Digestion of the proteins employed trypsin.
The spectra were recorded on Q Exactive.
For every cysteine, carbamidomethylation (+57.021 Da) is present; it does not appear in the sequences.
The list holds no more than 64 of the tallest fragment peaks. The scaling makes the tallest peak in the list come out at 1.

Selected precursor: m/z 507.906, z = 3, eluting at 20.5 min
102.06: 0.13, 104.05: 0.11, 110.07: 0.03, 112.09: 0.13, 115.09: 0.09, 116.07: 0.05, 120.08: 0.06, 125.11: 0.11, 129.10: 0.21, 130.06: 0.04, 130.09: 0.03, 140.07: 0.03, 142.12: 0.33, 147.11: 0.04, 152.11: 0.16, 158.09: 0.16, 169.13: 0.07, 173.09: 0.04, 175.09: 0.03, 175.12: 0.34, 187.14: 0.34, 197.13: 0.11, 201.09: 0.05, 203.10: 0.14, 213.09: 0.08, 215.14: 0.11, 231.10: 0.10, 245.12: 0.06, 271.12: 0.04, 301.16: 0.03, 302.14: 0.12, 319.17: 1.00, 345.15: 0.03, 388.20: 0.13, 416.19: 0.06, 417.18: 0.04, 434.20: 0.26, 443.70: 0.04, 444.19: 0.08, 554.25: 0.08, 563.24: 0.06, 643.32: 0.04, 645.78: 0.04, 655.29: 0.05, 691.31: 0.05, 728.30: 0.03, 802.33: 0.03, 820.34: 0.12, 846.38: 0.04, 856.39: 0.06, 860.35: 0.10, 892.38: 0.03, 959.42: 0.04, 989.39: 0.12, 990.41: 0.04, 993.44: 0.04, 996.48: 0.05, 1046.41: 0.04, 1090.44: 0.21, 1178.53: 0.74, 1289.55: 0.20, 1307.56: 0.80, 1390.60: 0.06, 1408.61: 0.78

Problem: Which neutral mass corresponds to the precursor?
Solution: 1520.696 Da. Working: subtract the proton mass 1.00728 from the m/z, then multiply by 3.

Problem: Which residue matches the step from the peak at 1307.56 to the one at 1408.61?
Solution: The residue matching the gap of 101.05 is threonine (T), residue mass 101.05.

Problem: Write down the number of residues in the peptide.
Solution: 13 residues long.

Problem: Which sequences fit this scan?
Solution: LTEAMREQEN[+0.9840]GSR
How sure: 99%

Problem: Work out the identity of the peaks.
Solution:
mz,ion
102.06,imm E
104.05,imm M
112.09,imm R-NH3
158.09,y(1)-NH3
173.09,int(EA-CO)
175.12,y(1)
187.14,a(2)
197.13,b(2)-H2O
201.09,int(EA)
203.10,int(TE-CO)
213.09,int(TE-H2O)
215.14,b(2)
231.10,int(TE)
245.12,y(2)-NH3
301.16,y(3)-H2O
319.17,y(3)
416.19,y(4)-H2O
417.18,y(4)-NH3
434.20,y(4)
554.25,y(9)^2
563.24,y(5)
645.78,y(11)-NH3^2
691.31,y(6)
802.33,y(7)-H2O
820.34,y(7)
959.42,y(8)-NH3
1178.53,y(10)
1289.55,y(11)-H2O
1307.56,y(11)
1390.60,y(12)-H2O
1408.61,y(12)

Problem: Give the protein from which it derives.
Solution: Methyl-accepting chemotaxis protein (HMPREF9195_00325, A0AA87NN47, Treponema medium), residues 634 to 646; it is shared, with other genes numbering 2.

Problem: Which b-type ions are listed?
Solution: b2.

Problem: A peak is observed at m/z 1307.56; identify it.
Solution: m/z 1307.56 is y(11): the last 11 residues (EAMREQENGSR), charge 1+.

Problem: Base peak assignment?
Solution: mz=319.17; ion=y(3); description=the last 3 residues (GSR), charge 1+